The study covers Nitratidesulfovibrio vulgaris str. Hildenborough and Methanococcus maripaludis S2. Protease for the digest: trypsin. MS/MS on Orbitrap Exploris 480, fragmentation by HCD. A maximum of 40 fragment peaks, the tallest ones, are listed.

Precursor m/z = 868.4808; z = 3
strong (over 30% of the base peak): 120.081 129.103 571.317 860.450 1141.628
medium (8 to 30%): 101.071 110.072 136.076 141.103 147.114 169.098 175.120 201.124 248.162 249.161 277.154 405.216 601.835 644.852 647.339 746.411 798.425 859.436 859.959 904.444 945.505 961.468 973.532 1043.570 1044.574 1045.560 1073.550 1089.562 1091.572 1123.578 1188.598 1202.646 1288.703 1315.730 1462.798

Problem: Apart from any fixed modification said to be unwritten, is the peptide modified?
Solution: No modifications to list.

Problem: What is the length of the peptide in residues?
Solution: 23 residues long.

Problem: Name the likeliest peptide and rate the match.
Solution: LYQLEQEGKLLFPAINVNDAVTK
Match probability: 0.99

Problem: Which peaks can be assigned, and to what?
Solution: {"101.071": "immonium Q", "120.081": "immonium F", "129.103": "y1-H2O", "136.076": "immonium Y", "141.103": "int(PA-CO)", "147.114": "y1", "169.098": "int(PA)", "201.124": "y4-NH3++", "248.162": "y2", "249.161": "a2", "277.154": "b2", "405.216": "b3", "571.317": "y11++", "601.835": "b10++", "644.852": "y12++", "647.339": "b5", "746.411": "y7", "860.450": "y8", "904.444": "b7", "961.468": "b8", "973.532": "y9", "1043.570": "y19++", "1044.574": "y10", "1089.562": "b9", "1141.628": "y11", "1202.646": "b10", "1288.703": "y12", "1315.730": "b11", "1462.798": "b12"}